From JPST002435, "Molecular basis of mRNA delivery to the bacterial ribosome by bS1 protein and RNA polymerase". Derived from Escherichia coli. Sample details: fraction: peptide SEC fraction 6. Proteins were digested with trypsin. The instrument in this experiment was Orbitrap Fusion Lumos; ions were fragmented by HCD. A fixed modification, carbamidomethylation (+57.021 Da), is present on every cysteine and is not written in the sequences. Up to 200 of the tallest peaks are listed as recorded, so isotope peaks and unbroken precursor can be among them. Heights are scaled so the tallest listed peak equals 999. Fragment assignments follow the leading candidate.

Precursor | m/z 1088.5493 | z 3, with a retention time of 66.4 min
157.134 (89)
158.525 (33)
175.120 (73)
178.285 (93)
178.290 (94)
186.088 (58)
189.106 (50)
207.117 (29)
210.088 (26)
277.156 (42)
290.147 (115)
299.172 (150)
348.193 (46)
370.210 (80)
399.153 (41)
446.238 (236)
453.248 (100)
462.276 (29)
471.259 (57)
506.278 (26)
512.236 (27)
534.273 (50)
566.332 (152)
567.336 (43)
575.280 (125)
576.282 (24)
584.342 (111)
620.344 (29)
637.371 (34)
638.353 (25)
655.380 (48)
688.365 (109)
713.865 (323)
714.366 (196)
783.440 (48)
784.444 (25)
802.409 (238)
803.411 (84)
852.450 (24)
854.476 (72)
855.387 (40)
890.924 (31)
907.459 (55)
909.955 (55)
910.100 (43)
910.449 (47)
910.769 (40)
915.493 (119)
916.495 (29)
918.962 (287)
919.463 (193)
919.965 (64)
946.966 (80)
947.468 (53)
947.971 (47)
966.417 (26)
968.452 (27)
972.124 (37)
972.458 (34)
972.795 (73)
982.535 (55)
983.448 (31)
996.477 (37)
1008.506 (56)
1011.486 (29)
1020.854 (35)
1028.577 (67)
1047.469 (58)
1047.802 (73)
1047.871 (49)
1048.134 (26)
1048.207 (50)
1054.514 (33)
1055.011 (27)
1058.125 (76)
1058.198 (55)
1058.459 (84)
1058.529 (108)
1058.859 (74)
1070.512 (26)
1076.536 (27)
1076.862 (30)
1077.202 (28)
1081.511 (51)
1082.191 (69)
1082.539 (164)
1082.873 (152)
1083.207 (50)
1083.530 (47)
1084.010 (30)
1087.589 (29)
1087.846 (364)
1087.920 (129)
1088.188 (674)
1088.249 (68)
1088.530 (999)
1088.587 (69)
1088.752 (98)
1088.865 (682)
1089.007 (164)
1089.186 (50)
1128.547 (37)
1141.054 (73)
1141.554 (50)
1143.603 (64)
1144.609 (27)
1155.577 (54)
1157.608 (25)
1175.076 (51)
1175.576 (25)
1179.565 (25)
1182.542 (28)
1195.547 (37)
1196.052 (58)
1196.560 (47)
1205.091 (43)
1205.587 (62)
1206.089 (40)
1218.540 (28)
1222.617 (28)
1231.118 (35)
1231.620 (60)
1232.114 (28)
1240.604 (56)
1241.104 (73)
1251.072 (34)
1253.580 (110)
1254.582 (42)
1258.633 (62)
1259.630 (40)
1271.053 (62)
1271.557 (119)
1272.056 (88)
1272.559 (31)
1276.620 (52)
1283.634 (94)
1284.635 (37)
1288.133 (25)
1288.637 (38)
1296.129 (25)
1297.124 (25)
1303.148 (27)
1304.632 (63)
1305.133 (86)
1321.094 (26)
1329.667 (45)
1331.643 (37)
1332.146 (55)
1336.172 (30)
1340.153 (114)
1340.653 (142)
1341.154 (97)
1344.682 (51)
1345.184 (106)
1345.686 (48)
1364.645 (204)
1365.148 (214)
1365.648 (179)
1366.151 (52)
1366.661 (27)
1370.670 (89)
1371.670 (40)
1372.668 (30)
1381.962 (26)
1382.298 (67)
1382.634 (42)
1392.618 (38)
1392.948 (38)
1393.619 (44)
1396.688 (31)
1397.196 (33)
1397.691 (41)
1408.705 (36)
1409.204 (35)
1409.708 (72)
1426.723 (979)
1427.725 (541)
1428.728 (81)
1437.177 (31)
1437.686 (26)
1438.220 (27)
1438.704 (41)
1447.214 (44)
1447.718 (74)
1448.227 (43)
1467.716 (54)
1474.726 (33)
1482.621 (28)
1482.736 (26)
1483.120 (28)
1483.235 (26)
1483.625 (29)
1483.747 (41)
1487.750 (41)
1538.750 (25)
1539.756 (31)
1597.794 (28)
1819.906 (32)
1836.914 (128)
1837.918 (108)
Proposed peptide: no confident match